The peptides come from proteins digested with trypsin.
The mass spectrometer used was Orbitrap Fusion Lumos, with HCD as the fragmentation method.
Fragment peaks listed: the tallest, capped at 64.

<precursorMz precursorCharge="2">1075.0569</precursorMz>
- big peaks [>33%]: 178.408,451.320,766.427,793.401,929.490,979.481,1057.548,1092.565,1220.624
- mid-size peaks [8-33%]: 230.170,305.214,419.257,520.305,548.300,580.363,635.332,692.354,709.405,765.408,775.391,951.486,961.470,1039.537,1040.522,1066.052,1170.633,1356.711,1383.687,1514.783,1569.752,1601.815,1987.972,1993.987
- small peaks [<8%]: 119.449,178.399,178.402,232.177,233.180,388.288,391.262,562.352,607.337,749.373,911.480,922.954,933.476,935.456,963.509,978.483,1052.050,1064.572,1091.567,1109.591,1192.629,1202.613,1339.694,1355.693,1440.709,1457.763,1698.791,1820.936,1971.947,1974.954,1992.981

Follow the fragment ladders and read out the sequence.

The neutral mass is 2148.099 Da for the 2+ precursor at m/z 1075.0569.

Beginning at water plus a proton (19.018), read the y ions from the C-terminus:
y1 451.320: +432.302 = K(+304.21)
y2 580.363: +129.043 = E
y3 709.405: +129.042 = E
y4 766.427: +57.022 = G
y5 929.490: +163.063 = Y
y6 1057.548: +128.058 = Q
y7 1170.633: +113.085 = L/I
y8 1356.711: +186.078 = W
y9 1457.763: +101.052 = T
y10 1514.783: +57.020 = G
y11 1601.815: +87.032 = S
Mass difference, last y ion to MH+: 547.29 = possibly D + Q, or E + N, or G + W, after taking off the terminal +304.21

In the b series, reading runs from the N-terminus and begins at a proton (1.007):
b1 419.257: +418.250 = N with the terminal +304.21
b2 548.300: +129.043 = E
b3 635.332: +87.032 = S
b4 692.354: +57.022 = G
b5 793.401: +101.047 = T
b6 979.481: +186.080 = W
b7 1092.565: +113.084 = L/I
b8 1220.624: +128.059 = Q
b9 1383.687: +163.063 = Y
b10 1440.709: +57.022 = G
b11 1569.752: +129.043 = E
b12 1698.791: +129.039 = E
Final b -> MH+ less water: 432.30 = K(+304.21)

The assignment is [+304.2071]-NESGTWIQYGEEK[+304.2071], and calculation gives its mass as 2148.098 Da. Note that the steps do not separate L from I.

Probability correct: 0.99
Peak labels: cleaved tag 305.214 | a1 391.262 | b1 419.257 | y1 451.320 | a2 520.305 | b2 548.300 | y2-H2O 562.352 | y2 580.363 | a3 607.337 | b3 635.332 | b4 692.354 | y3 709.405 | a5 765.408 | y4 766.427 | b5-H2O 775.391 | b5 793.401 | y5-H2O 911.480 | y5 929.490 | a6 951.486 | b6-H2O 961.470 | b6 979.481 | y6-H2O 1039.537 | y6-NH3 1040.522 | y6 1057.548 | a7 1064.572 | parent-H2O++ 1066.052 | b7 1092.565 | y7 1170.633 | a8 1192.629 | b8-H2O 1202.613 | b8 1220.624 | y8-NH3 1339.694 | a9 1355.693 | y8 1356.711 | b9 1383.687 | b10 1440.709 | y9 1457.763 | y10 1514.783 | b11 1569.752 | y11 1601.815 | b12 1698.791